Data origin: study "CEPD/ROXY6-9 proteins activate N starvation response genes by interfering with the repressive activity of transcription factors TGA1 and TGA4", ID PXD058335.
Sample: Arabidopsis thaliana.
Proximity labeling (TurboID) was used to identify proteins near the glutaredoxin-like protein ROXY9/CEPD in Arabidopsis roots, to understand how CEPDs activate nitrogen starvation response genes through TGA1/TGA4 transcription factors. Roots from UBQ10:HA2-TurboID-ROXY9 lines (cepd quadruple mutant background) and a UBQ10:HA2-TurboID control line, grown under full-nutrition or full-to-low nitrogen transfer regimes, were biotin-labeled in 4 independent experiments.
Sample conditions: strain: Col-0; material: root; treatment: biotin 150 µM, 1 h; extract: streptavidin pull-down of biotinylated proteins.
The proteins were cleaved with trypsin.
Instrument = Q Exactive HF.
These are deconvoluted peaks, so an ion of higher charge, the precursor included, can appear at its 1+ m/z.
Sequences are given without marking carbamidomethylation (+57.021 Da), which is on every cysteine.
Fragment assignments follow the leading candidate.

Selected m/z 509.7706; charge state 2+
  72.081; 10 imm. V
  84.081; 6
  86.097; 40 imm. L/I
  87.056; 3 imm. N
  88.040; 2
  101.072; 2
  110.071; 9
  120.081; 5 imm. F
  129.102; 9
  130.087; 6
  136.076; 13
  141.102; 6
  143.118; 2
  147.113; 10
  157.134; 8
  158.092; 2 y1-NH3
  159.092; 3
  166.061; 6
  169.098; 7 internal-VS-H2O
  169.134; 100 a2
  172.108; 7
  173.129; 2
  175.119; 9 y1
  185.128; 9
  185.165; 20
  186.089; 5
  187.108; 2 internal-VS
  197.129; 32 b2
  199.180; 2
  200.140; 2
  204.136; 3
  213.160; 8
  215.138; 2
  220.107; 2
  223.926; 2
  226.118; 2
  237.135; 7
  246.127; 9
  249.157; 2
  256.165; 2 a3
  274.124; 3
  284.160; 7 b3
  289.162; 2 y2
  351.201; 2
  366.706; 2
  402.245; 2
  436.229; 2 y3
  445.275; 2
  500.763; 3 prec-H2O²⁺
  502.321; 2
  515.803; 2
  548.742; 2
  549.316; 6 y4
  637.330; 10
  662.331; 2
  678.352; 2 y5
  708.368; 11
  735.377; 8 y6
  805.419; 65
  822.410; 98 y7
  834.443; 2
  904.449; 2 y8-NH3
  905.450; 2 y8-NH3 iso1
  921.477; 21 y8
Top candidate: PVSGELFNR [99%]
Mods: none
Error: +2.3 ppm
Share of listed intensity explained: 58%
Cleavages seen: 8 of 8
Neutral mass: 1017.527 Da
Specificity: one end was not made by the enzyme